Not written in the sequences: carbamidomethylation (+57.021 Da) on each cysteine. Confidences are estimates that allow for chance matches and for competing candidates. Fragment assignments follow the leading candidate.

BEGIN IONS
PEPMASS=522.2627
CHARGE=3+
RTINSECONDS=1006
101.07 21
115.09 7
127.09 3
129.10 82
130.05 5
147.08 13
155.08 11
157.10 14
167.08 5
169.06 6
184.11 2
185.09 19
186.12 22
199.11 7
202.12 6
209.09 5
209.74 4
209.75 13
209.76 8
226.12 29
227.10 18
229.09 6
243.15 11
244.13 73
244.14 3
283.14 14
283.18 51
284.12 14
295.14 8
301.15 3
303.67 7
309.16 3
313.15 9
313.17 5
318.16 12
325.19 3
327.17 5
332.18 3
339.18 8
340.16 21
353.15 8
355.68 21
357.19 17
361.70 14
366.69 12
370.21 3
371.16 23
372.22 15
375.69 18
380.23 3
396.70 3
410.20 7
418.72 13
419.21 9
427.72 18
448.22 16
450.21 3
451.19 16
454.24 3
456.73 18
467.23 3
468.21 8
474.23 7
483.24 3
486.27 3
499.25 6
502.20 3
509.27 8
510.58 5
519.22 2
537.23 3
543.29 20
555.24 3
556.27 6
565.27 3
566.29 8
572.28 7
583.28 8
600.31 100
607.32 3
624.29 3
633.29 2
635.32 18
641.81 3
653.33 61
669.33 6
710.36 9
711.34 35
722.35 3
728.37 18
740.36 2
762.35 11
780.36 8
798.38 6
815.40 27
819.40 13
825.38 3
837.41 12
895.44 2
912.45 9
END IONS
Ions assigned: 147.08 is y1 | 244.13 is y2 | 372.22 is y3 | 486.27 is y4 | 543.29 is y5 | 600.31 is y6 | 728.37 is y7 | 815.40 is y8 | 912.45 is y9 | 456.73 is y9 2+ | 641.81 is y13 2+ | 155.08 is b2 | 283.18 is b3 | 380.23 is b4 | 509.27 is b5 | 566.29 is b6 | 653.33 is b7 | 327.17 is b7 2+ | 375.69 is b8 2+ | 837.41 is b9 | 419.21 is b9 2+ | 483.24 is b10 2+ | 130.05 is y1-NH3 | 226.12 is y2-H2O | 227.10 is y2-NH3 | 583.28 is y6-NH3 | 711.34 is y7-NH3 | 798.38 is y8-NH3 | 448.22 is y9-NH3 2+ | 633.29 is y13-NH3 2+ | 635.32 is b7-H2O | 318.16 is b7-H2O 2+ | 366.69 is b8-H2O 2+ | 819.40 is b9-H2O | 410.20 is b9-H2O 2+ | 474.23 is b10-H2O 2+ | 127.09 is a2 | 157.10 is int(SP-CO) | 167.08 is int(SP-H2O) | 185.09 is int(SP) | 186.12 is int(GK) | 229.09 is int(GGN) | 243.15 is int(NK) | 284.12 is int(PEG) | 295.14 is int(PSQ-H2O) | 313.15 is int(PSQ) | 357.19 is int(GGNK) | 371.16 is int(PEGS) | 555.24 is int(PEGSPS) | 101.07 is imm. Q
Leading candidate: PGKPEGSPSQGGNKPQ (99%)
PTMs: none
Elemental formula: C65H105N21O24
Precursor mass error: +1.4 ppm
Explained intensity: 68%
Bond coverage: 14 of 15
Precursor neutral mass: 1563.766 Da
Order not fixed by the main ion series: P1-G2

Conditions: The sample derives from Homo sapiens. Conditions of this sample: material: stimulated saliva; extract: LysC and trypsin digest; method: nano-LC C18 reversed phase, Q Exactive HF, top12 DDA HCD. The fragmentation method was HCD.